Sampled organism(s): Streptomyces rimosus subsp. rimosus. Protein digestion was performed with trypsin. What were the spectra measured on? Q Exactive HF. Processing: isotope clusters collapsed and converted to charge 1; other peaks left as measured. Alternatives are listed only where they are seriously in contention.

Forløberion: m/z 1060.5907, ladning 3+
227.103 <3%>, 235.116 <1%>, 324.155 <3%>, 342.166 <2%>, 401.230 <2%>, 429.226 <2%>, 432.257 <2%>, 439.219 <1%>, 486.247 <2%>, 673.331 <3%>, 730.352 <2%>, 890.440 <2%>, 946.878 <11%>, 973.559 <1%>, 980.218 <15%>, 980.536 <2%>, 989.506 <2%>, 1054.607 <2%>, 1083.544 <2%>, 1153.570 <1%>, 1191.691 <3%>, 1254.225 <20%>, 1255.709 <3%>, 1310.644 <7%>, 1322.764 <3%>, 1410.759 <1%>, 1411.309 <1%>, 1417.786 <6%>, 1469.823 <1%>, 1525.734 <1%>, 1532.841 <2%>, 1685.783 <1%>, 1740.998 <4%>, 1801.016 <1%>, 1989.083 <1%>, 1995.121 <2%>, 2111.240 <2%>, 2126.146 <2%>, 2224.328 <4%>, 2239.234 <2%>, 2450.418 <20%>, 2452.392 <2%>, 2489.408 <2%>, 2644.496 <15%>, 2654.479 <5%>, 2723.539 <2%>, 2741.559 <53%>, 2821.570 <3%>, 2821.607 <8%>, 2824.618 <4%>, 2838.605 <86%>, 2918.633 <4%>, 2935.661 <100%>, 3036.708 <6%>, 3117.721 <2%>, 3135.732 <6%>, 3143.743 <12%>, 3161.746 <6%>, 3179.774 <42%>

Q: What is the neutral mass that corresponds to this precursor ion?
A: Take the m/z, subtract 1.00728, multiply what remains by 3, and you get 3178.750 Da.

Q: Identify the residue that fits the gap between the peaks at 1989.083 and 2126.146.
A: Delta = 137.063; match: histidine (H) (residue mass 137.059).

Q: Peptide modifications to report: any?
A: Yes - acetylation on the N-terminus.

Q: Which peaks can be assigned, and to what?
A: y4 432.257 | y11 1191.691 | y13 1417.786 | y16 1740.998 | y19 2111.240 | y20 2224.328 | y22 2450.418 | y23^2 1254.225 | y24 2644.496 | y24^2 1322.764 | y25 2741.559 | y26 2838.605 | y26^3 946.878 | y27 2935.661 | y28 3036.708 | b3 342.166 | b4 439.219 | b6 673.331 | b7 730.352 | b18 1989.083 | b19 2126.146 | b20 2239.234 | b27 2918.633 | y23-18 2489.408 | y25-18 2723.539 | y26-17 2821.570 | y26-17^2 1411.309 | b2-18 227.103 | b3-18 324.155 | prec 3179.774 | PPPH internal 429.226 | PPPHG internal 486.247

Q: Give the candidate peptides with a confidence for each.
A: [Acetyl]-TTPPPHGPEITLRPLLPEHLPAVLELGSR, probability 0.99